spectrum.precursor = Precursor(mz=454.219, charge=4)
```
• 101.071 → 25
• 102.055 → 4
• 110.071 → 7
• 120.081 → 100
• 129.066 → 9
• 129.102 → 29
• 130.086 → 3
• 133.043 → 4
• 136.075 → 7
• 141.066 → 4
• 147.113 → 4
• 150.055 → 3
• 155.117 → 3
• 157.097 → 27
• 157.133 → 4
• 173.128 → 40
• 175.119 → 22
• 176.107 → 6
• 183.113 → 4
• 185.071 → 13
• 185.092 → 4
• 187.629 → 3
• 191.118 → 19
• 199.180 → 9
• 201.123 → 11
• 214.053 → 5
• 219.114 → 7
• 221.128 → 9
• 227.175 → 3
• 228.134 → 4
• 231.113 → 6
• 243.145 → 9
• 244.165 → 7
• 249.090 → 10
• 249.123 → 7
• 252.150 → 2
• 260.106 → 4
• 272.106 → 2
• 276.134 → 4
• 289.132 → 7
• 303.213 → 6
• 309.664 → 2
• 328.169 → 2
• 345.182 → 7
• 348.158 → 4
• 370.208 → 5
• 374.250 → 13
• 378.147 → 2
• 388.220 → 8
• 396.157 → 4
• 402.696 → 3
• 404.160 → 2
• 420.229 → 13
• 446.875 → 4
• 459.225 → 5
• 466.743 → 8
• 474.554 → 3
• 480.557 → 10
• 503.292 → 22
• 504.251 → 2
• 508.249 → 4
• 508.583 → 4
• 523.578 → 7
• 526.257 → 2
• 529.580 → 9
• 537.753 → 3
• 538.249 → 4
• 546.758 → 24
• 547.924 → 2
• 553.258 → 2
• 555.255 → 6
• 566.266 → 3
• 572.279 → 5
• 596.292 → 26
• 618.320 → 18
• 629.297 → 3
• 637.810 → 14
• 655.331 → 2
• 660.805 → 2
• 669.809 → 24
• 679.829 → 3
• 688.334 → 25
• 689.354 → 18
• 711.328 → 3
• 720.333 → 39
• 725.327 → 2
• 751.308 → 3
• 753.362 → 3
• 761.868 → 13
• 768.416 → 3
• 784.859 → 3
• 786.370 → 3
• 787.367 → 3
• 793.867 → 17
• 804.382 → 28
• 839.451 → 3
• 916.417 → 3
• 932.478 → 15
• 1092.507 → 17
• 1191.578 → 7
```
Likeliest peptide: VGAFTM(+15.99)VC(+57.02)KDADEAKR
Confidence in the match: 0.99
Elemental formula: C75H124N22O26S2
Monoisotopic mass: 1812.8499 Da
Bonds covered: 14 of 15
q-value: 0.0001
From protein: Aspartate aminotransferase, mitochondrial (GOT2, P00505)
Residues: 288-303
Protein's organism: Homo sapiens
Peaks accounted for:
  175.119 y1
  303.213 y2
  374.250 y3
  187.629 y3^2
  503.292 y4
  252.150 y4^2
  618.320 y5
  309.664 y5^2
  689.354 y6
  345.182 y6^2
  804.382 y7
  402.696 y7^2
  932.478 y8
  466.743 y8^2
  1092.507 y9
  546.758 y9^2
  1191.578 y10
  596.292 y10^2
  669.809 y11^2
  446.875 y11^3
  720.333 y12^2
  480.557 y12^3
  793.867 y13^2
  529.580 y13^3
  553.258 y14^3
  157.097 b2
  228.134 b3
  243.145 y4-H2O^2
  786.370 y7-H2O
  537.753 y9-H2O^2
  538.249 y9-NH3^2
  637.810 y11-CH4SO^2
  660.805 y11-H2O^2
  688.334 y12-CH4SO^2
  711.328 y12-H2O^2
  761.868 y13-CH4SO^2
  784.859 y13-H2O^2
  129.102 a2
  101.071 int(GA-CO)
  129.066 int(GA)
  191.118 int(AF-CO)
  219.114 int(AF)
  221.128 int(FT-CO)
  231.113 int(FT-H2O)
  249.090 int(TM(+15.99))
  249.123 int(FT)
  260.106 int(VC(+57.02))
  276.134 int(GAF)
  289.132 int(C(+57.02)K)
  348.158 int(TM(+15.99)V)
  378.147 int(FTM(+15.99)-H2O)
  396.157 int(FTM(+15.99))
  404.160 int(C(+57.02)KD)
  102.055 immonium E
  120.081 immonium F
  133.043 immonium C(cam)

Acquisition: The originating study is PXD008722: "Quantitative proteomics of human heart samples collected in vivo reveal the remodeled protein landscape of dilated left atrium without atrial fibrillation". The sample analysed here came from Homo sapiens. Recorded for this sample: material: right atrium biopsy; clinical group: mitral valve regurgitation; fraction: 4. enzyme=trypsin. MS/MS on Q Exactive, fragmentation by HCD.